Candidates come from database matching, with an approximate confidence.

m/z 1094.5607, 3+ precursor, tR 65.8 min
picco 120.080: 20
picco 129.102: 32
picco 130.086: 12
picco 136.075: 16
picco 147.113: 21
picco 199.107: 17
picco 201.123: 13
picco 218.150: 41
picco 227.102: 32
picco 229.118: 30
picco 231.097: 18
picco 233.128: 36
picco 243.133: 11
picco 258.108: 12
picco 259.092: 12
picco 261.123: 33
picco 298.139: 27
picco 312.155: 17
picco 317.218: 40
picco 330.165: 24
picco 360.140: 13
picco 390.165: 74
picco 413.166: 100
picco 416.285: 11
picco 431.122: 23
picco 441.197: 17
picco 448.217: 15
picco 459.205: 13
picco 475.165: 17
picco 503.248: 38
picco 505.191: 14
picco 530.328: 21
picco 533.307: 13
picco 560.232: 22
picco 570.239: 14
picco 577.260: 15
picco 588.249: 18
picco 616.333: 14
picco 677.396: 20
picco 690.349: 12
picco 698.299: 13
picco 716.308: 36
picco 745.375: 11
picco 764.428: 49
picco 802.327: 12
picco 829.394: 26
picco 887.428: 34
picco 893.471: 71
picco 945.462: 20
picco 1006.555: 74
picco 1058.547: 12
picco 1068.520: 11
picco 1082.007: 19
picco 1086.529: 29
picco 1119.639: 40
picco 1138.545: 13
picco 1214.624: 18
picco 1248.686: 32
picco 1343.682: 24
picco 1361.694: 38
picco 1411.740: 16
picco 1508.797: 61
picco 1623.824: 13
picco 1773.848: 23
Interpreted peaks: int. PEAD 413.166, int. PYE 390.165, y9 1006.555, y8 893.471, y13 1508.797, y7 764.428, y2 218.150, y10 1119.639, y3 317.218, int. PYEI 503.248, b11 1361.694, b6 716.308, int. PY-CO 233.128, b15^2 887.428, int. PY 261.123, y1-H2O 129.102, int. PE 227.102, y11 1248.686, b2 229.118, b9 1086.529, int. PEA 298.139, b7 829.394, b3 330.165, b11-H2O 1343.682, b15 1773.848, y1 147.113, y5 530.328, immonium F 120.080, y6 677.396, b18^2 1082.007, b10 1214.624, b5 588.249, int. TE 231.097, b4-H2O 441.197, b3-H2O 312.155, int. PE-CO 199.107, int. DTEE 475.165, immonium Y 136.075, y12 1411.740, int. SFNV 448.217, int. DPYE 505.191, b5-H2O 570.239, y11-NH3^2 616.333, int. TEE 360.140, int. KEKF 533.307, b6-H2O 698.299, a2 201.123, b4 459.205, b19^2 1138.545, y14 1623.824, int. EE 259.092, y1-NH3 130.086, int. EQ 258.108, int. PYEIIE 745.375, b9-H2O 1068.520, y4 416.285, int. EI 243.133
Best hit: LDTEEQLKEKFPEADPYEIIESFNVVAK (confident, 99%)
Calculated monoisotopic mass: 3280.6391 Da
Share of listed intensity explained: 93%
Backbone bonds with an ion: 23 of 27
Species: Homo sapiens
Order not fixed by the main ion series: L1-D2, K8-E9, P12-A14

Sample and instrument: The origin of the sample is Homo sapiens. For digestion, trypsin was used. Fragmentation was done with HCD.